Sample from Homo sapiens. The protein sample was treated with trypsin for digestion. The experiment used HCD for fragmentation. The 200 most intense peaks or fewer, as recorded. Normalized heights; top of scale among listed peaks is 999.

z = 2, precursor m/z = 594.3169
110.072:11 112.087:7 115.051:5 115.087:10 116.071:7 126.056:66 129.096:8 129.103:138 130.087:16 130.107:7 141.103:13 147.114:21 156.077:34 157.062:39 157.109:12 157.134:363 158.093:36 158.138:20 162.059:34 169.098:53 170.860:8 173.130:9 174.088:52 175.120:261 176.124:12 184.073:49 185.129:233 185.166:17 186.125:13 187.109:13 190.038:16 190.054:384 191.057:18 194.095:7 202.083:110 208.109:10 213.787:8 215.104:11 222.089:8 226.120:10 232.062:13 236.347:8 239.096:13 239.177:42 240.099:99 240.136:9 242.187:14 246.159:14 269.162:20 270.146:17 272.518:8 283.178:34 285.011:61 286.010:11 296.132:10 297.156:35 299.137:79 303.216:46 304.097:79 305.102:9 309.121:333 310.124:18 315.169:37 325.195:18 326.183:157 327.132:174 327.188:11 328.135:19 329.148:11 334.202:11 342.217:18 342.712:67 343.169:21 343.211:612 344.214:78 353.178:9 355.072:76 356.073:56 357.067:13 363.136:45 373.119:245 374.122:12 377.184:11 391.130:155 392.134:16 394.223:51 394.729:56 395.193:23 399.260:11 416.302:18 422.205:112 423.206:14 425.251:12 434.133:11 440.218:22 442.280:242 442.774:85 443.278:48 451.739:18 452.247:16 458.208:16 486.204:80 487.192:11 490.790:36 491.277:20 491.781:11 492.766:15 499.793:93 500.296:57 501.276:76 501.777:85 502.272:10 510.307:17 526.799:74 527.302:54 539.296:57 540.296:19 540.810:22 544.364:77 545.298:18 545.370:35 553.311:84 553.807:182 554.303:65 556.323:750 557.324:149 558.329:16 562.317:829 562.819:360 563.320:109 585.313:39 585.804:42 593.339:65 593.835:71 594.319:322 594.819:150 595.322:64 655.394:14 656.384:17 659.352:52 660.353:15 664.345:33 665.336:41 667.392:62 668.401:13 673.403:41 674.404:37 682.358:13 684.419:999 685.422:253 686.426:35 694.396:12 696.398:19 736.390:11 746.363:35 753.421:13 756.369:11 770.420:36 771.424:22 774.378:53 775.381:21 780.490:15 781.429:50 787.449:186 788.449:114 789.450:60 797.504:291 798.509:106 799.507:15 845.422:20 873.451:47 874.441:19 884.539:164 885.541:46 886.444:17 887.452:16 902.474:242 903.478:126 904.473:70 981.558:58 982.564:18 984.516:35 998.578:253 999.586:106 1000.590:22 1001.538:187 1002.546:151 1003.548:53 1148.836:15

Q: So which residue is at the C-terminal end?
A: The residue is arginine (R).

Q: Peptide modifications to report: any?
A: Yes, specifically acetylation on the N-terminus and oxidation on M1.

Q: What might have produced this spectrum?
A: [+42.0106]-M[+15.9949]NSIKNVPAR, probability 0.99

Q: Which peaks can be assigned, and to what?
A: y1 +R (175.120), y2 +A (246.159), y3 +P (343.211), y4 +V (442.280), y5 +N (556.323), y6 +K (684.419), y6++ (342.712), y7 +I (797.504), y7++ (399.260), y8 +S (884.539), y8++ (442.774), y9 +N (998.578), y9++ (499.793), b1 +[+42.0106]-M[+15.9949] (190.054), b2 +N (304.097), b3 +S (391.130), b7 (845.422), y1-H2O (157.109), y1-NH3 (158.093), y3-NH3 (326.183), y4-NH3 (425.251), y5-NH3 (539.296), y6-NH3 (667.392), y6-NH3++ (334.202), y9-NH3 (981.558), y9-H2O++ (490.790), y9-NH3++ (491.277), b2-CH4SO (240.099), b3-CH4SO (327.132), b3-H2O (373.119), b4-CH4SO (440.218), b4-H2O (486.204), b4-NH3 (487.192), b6-CH4SO (682.358), b7-CH4SO (781.429), a1 (162.059), a3 (363.136), p-CH4SO++ (562.317), p-H2O++ (585.313), p-NH3++ (585.804), p++ (594.319), int. PA-CO (141.103), int. PA (169.098), int. NS-CO (174.088), int. NS-H2O (184.073), int. NS (202.083), int. IK (242.187), int. NSI-H2O (297.156), int. NSI (315.169), int. KNV (342.217), Imm-R-NH3 (112.087), y1 13C (176.124), b1 13C (191.057), b2 13C (305.102), y3-NH3 13C (327.188), b3-CH4SO 13C (328.135), y3 13C (344.214), b3-H2O 13C (374.122), b3 13C (392.134), y8++ 13C (443.278), y9-NH3++ 13C (491.781), y9++ 13C (500.296), y5-NH3 13C (540.296), y5 13C (557.324), y5 13C2 (558.329), p-CH4SO++ 13C (562.819), p-CH4SO++ 13C2 (563.320), p++ 13C (594.819), p++ 13C2 (595.322), y6-NH3 13C (668.401), y6 13C (685.422), y6 13C2 (686.426), y7 13C (798.509), y7 13C2 (799.507), y8 13C (885.541), y9-NH3 13C (982.564), y9 13C (999.586), y9 13C2 (1000.590)

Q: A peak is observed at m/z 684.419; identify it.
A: m/z 684.419 corresponds to y6, i.e. the last 6 residues (KNVPAR), charge 1+.

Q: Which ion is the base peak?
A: m/z 684.419 is due to y6, that is, the last 6 residues (KNVPAR), charge 1+.

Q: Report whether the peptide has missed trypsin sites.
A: Missed after K5; count 1.

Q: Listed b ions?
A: b1, b2, b3 and b7.